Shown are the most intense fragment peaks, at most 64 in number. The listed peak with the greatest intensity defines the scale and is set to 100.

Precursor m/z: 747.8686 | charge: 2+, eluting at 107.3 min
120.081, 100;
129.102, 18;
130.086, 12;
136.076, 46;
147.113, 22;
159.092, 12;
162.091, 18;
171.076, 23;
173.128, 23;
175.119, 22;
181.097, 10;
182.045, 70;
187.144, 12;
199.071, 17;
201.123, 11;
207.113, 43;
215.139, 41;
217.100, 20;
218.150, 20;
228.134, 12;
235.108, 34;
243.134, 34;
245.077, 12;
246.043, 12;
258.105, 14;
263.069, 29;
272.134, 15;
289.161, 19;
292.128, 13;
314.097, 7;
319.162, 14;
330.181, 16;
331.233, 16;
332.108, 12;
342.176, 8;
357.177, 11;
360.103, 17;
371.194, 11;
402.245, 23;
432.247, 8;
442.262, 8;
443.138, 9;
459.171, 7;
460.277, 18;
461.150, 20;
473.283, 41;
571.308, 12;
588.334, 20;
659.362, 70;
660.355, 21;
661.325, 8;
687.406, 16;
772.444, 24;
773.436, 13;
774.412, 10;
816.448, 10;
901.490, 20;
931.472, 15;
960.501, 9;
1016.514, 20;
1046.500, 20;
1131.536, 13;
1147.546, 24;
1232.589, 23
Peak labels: 147.113: y1 | 218.150: y2 | 331.233: y3 | 460.277: y4 | 588.334: y5 | 687.406: y6 | 816.448: y7 | 931.472: y8 | 1046.500: y9 | 1147.546: y10 | 235.108: b2 | 129.102: y1-H2O | 130.086: y1-NH3 | 201.123: y2-NH3 | 442.262: y4-H2O | 571.308: y5-NH3 | 217.100: b2-H2O | 330.181: b3-H2O | 207.113: a2 | 314.097: internal TDD-H2O | 332.108: internal TDD | 357.177: internal EVQ | 360.103: internal DDE | 371.194: internal QEL | 459.171: internal DDEV | 461.150: internal TDDE | 120.081: Imm-F
Candidate: FSLTDDEVQELAK
Certainty: 99%
Also possible: none found
Modifications: none
Error: -1.5 ppm
Intensity explained: 41%
Organism: Proteus mirabilis
Observed mass: 1493.723 Da
Residues whose order the peaks leave open: F1-S2

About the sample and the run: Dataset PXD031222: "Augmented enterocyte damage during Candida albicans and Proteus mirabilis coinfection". The study covers Candida albicans and Proteus mirabilis HI4320. Sample conditions: strain: HI4320; medium: KBM cell culture medium; treatment: none (unconditioned medium); time: 5 h. Proteins were subjected to digestion with trypsin. The spectra were recorded on Q Exactive HF.